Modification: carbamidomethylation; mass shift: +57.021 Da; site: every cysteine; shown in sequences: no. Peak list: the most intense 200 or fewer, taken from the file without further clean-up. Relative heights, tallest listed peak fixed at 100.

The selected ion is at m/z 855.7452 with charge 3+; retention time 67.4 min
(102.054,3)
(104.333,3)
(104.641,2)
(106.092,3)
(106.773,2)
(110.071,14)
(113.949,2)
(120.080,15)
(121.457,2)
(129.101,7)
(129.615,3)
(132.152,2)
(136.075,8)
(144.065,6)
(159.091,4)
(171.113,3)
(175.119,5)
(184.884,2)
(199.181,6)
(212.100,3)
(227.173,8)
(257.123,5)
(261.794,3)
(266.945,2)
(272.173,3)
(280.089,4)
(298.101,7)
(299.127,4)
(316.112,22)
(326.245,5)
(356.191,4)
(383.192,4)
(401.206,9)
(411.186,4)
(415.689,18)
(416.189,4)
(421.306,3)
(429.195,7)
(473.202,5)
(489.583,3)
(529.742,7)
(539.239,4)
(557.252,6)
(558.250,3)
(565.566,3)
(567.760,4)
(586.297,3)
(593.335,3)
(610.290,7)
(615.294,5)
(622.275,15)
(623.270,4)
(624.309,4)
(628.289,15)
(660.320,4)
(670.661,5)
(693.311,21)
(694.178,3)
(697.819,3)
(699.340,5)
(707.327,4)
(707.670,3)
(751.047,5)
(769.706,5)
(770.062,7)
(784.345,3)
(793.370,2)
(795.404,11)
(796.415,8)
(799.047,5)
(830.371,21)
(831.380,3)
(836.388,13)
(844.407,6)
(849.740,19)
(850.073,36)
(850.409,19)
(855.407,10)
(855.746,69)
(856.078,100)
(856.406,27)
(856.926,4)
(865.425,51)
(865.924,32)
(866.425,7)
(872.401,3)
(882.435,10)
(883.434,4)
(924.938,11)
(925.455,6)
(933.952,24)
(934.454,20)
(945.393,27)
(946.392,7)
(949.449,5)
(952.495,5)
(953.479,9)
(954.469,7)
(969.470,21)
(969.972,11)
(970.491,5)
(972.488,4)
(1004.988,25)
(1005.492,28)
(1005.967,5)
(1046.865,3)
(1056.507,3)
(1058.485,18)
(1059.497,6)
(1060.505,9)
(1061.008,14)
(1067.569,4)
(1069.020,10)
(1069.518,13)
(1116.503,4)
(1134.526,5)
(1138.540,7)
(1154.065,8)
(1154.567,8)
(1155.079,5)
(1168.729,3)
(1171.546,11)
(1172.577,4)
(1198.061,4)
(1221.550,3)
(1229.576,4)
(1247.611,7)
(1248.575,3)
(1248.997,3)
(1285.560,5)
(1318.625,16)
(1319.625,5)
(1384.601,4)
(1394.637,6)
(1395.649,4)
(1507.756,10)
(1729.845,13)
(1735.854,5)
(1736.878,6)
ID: (+42.01)-ESGLQAAHPNSIFLIDHAWTCR
Confidence: 0.99
Chemical formula: C113H169N33O34S
Theoretical neutral mass: 2564.2230 Da
Mass error: -3.6 ppm
Explained intensity: 76%
Taxon: Homo sapiens
Observed mass: 2564.214 Da
Marked peaks: imm(E) = 102.05, imm(H) = 110.07, imm(F) = 120.08, a1 = 144.07, imm(W) = 159.09, internal GL = 171.11, y1 = 175.12, internal LI-CO = 199.18, internal LI = 227.17, b3-H2O = 298.10, b3 = 316.11, b4-H2O = 411.19, y6^2+ = 415.69, y6^2+ isotope = 416.19, b4 = 429.20, y7^2+ = 473.20, y8^2+ = 529.74, b5-H2O = 539.24, b5 = 557.25, b11^2+ = 567.76, y9^2+ = 586.30, b6-H2O = 610.29, b12-H2O^2+ = 615.29, y4 = 622.28, b12^2+ = 624.31, b6 = 628.29, y5 = 693.31, b7 = 699.34, y6 = 830.37, y6 isotope = 831.38, b8 = 836.39, p-H2O^3+ = 849.74, p-NH3^3+ = 850.07, p-NH3^3+ isotope = 850.41, p^3+ = 855.75, p^3+ isotope = 856.08, p^3+ 2nd isotope = 856.41, y14^2+ = 865.43, y14^2+ isotope = 865.92, y14^2+ 2nd isotope = 866.43, y15-H2O^2+ = 924.94, y15-NH3^2+ = 925.46, y15^2+ = 933.95, y15^2+ isotope = 934.45, y7 = 945.39, y7 isotope = 946.39, y16^2+ = 969.47, y16^2+ isotope = 969.97, b18^2+ = 972.49, y17^2+ = 1004.99, y17^2+ isotope = 1005.49, b19-H2O^2+ = 1056.51, y8 = 1058.49, y8 isotope = 1059.50, y18-NH3^2+ = 1060.51, y18-NH3^2+ isotope = 1061.01, y18^2+ = 1069.02, y18^2+ isotope = 1069.52, b11-H2O = 1116.50, b11 = 1134.53, y20^2+ = 1154.07, y20^2+ isotope = 1154.57, y9 = 1171.55, b12-H2O = 1229.58, b12 = 1247.61, y10 = 1318.63, y10 isotope = 1319.63, b14 = 1507.76, y14 = 1729.85, b16 = 1735.85

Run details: Taxon: Homo sapiens. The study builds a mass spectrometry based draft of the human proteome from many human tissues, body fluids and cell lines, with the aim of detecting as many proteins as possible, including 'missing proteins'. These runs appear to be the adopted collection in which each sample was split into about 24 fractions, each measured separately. Protease used: trypsin. The fragmentation method was HCD.